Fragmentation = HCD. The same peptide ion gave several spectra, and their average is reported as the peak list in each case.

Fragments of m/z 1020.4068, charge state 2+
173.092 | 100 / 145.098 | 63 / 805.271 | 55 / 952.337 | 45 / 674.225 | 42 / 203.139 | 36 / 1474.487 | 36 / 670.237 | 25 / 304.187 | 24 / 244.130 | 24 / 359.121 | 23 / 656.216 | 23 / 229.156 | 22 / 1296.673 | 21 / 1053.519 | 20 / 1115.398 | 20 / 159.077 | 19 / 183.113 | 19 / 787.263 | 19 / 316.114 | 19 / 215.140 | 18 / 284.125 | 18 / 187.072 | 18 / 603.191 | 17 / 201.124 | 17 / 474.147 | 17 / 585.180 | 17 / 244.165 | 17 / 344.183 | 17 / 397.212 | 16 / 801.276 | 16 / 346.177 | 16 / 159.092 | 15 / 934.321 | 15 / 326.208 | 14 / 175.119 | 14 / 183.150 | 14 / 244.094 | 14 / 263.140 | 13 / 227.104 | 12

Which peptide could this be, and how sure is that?
DAGDDEAMFYDEDYVTAL
Estimated confidence: very strong

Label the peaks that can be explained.
145.098 internal-TA-28, 159.077 a2, 173.092 internal-TA, 183.113 internal-VT-18, 187.072 b2, 201.124 internal-VT, 203.139 y2, 244.094 b3, 263.140 internal-YV, 304.187 y3, 316.114 internal-DEA, 359.121 b4, 474.147 b5, 585.180 b6-18, 603.191 b6, 656.216 b7-18, 674.225 b7, 787.263 b8-18, 805.271 b8, 934.321 b9-18, 952.337 b9, 1115.398 b10, 1474.487 b13

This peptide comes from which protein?
Lysine--tRNA ligase (lysS, P0A8N3), residues 448 to 465.

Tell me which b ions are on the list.
b2, b3, b4, b5, b6, b7, b8, b9, b10 and b13.

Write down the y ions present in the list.
y2 and y3.